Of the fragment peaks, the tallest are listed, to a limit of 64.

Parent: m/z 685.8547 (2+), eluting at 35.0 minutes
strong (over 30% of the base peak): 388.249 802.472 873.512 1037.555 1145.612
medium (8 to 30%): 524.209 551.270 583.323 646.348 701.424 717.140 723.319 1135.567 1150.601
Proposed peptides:
  GYNYATALEGALK, fairly high
PTMs: none
Chemical formula: C62H95N15O20
Protein's organism: Arabidopsis thaliana
Order taken from the database: G1-Y2, N3-Y4, A7-K13
What each peak is: y7 at 701.424 | b7-H2O at 723.319 | y8 at 802.472 | y9 at 873.512 | y11 at 1150.601

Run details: The biological material was derived from Arabidopsis thaliana. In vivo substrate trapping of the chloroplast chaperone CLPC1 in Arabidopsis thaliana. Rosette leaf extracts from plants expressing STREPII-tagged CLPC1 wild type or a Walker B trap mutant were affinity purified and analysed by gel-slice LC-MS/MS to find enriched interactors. Proteins were cut into peptides with trypsin. Spectrometer: Q Exactive.